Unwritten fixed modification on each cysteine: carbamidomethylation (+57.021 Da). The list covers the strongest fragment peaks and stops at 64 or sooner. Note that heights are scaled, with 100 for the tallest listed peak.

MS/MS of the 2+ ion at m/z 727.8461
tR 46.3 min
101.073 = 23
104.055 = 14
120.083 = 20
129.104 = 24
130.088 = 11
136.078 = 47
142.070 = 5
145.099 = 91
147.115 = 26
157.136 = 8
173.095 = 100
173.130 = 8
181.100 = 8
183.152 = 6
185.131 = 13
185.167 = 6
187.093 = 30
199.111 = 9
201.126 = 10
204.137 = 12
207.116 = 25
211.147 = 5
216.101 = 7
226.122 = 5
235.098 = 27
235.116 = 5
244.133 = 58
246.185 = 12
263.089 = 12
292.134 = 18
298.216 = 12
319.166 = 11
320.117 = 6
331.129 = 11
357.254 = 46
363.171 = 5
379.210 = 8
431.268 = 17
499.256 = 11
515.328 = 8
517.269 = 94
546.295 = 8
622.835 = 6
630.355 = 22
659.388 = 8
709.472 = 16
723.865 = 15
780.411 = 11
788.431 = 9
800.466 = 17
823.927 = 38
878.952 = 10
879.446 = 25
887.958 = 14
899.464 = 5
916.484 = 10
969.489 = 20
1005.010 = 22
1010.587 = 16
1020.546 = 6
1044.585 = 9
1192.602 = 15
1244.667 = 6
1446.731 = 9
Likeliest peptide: MMGDGYAVIPTDGK
Posterior probability: 0.99
Not ruled out: none
Modifications: none; Chemical formula: C62H99N15O21S2; Mass error: +13.4 ppm; Intensity explained: 31%; Taxon: Carnobacterium divergens
Explained peaks: 104.06 imm M, 129.10 y1-18, 130.09 y1-17, 136.08 imm Y, 147.12 y1, 204.14 y2, 235.10 a2, 263.09 b2, 292.13 int(GYA), 319.17 y3, 320.12 b3, 499.26 y5-18, 517.27 y5, 630.36 y6, 800.47 y8, 1020.55 y10, 1192.60 y12

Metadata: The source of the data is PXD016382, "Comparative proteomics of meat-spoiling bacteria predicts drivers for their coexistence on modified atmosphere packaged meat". Recorded for this sample: material: bacterial cells; medium: meat simulation medium; time: exponential growth phase. Protein digestion was performed with trypsin. Setup: Q Exactive HF-X, HCD.